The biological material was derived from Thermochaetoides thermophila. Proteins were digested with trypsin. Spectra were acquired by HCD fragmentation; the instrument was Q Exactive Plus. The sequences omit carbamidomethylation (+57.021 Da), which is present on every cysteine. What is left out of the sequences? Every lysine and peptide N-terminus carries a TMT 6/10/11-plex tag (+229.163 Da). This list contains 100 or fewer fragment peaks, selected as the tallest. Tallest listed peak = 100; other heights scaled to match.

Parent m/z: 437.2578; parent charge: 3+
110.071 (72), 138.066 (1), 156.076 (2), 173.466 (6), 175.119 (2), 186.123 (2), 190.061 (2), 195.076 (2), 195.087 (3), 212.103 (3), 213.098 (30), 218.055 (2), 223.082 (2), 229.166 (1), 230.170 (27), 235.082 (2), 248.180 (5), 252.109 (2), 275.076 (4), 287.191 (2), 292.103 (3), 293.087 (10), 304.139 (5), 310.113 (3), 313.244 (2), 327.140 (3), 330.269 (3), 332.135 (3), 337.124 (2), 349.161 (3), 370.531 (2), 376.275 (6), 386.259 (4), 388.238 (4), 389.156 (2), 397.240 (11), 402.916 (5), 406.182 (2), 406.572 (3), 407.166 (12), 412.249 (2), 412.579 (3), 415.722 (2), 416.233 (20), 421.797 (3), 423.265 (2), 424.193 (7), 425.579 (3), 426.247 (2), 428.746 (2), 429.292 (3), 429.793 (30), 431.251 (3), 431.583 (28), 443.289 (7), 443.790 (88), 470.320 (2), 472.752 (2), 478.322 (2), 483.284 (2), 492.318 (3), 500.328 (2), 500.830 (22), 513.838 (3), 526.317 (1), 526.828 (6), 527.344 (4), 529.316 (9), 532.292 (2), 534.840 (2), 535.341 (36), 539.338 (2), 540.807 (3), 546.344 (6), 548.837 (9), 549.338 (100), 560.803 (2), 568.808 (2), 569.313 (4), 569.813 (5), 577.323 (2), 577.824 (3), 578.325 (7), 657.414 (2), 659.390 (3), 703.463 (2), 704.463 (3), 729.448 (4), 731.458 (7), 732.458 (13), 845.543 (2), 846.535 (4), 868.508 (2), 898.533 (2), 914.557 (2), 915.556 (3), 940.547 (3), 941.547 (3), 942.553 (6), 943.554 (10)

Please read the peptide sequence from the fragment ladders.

In neutral form, the 3+ precursor at m/z 437.2578 has a mass of 1308.752 Da.

y series, reading in from the C-terminus, initial value water plus a proton (19.018):
y2 213.098: +194.080 = a gap consistent with G + H
y3 327.140: +114.042 = N
y4 424.193: +97.053 = P
Between the last y ion and the whole peptide (MH+): 885.57 = a gap that this step does not resolve

b ladder (N-terminus first), start = proton (1.007):
b1 287.191: +286.184 = G with the terminal +229.16
b2 416.233: +129.042 = E
b3 529.316: +113.083 = L/I

Across the two ladders, b 529.316 to the complement of y 424.193: 357.26 = K(+229.16)

These singly charged ions give only part of the sequence: GELKPN<gap 194.080>. Mass does not tell L from I, so L stands for either.

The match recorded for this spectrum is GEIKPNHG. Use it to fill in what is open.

194.080: HG, 194.080 by calculation
The whole peptide comes to 1308.756 Da, against 1308.752 measured.

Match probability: 0.99
Fragment matches:
ion	m/z
y2	213.10
y3	327.14
y4	424.19
b1	287.19
b2	416.23
b3	529.32
b4++	443.79
b5++	492.32
b6++	549.34
y2-H2O	195.09
y3-NH3	310.11
y4-H2O	406.18
y4-NH3	407.17
a2	388.24
prec-H2O+++	431.25
prec-NH3+++	431.58
internal-PN	212.10
internal-NH	252.11
internal-PNH	349.16
imm(H)	110.07
intact tag	230.17